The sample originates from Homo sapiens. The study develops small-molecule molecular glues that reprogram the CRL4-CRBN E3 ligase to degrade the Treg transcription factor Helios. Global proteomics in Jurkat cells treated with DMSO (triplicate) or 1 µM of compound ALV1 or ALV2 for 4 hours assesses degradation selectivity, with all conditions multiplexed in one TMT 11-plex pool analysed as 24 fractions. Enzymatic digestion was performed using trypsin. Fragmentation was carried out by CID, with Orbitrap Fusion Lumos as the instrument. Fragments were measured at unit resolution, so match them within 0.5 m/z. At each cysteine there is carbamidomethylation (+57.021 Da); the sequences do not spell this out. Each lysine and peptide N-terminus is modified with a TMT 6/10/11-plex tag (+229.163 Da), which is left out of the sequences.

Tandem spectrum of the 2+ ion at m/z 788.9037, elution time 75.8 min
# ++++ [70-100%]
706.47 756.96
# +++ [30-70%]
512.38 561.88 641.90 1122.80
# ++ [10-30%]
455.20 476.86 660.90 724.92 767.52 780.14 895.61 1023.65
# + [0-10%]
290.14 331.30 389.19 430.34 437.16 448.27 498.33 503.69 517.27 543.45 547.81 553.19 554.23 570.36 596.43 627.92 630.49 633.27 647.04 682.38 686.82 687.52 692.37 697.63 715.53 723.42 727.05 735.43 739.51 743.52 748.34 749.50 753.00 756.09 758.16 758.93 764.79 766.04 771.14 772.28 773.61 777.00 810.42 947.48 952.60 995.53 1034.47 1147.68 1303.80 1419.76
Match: TVLSHQGAVCEF (very strong, 99%)
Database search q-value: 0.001 | Protein's organism: Homo sapiens | Precursor neutral mass: 1575.793 Da | Specificity: one end was not made by the enzyme
Identified fragments: 706.47 b11++, 561.88 b9++, 1122.80 b9, 512.38 b8++, 641.90 b10++, 767.52 b5, 780.14 p-H2O++, 895.61 b6, 1023.65 b8, 476.86 b7++, 455.20 y3, 630.49 b4, 543.45 b3, 739.51 a5, 1034.47 y9, 749.50 b5-H2O, 952.60 b7, 810.42 y7, 682.38 y6, 947.48 y8, 430.34 b2, 437.16 y3-H2O, 331.30 b1, 1147.68 y10